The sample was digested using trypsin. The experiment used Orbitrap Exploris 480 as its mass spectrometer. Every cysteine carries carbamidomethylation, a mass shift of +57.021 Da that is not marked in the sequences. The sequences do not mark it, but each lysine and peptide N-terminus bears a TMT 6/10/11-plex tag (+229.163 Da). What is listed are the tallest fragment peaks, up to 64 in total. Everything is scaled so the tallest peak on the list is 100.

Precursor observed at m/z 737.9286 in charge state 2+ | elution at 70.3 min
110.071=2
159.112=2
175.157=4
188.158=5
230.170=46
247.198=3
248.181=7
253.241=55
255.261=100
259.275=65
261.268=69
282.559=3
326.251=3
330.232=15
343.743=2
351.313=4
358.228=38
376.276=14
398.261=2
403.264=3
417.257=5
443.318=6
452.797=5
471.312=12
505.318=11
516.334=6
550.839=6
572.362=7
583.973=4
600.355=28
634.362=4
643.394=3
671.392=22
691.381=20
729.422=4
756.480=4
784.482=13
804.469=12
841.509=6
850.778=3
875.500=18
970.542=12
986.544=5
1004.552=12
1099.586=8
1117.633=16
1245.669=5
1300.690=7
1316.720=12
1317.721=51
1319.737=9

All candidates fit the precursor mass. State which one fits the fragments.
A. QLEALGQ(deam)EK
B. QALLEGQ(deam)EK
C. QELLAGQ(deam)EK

A, which is QLEALGQ(deam)EK. The counts of b and y ions that match are 16 for A, 10 for B and 12 for C.

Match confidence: secure, 99%
Assigned peaks:
230.170  tag ion
330.232  a1+
358.228  b1+
376.276  y1+
443.318  a2+
471.312  b2+
505.318  y2+
572.362  a3+
600.355  b3+
634.362  y3+
643.394  a4+
671.392  b4+
691.381  y4+
729.422  p-NH3++
756.480  a5+
784.482  b5+
804.469  y5+
841.509  b6+
875.500  y6+
970.542  b7+
986.544  y7-H2O+
1004.552  y7+
1099.586  b8+
1117.633  y8+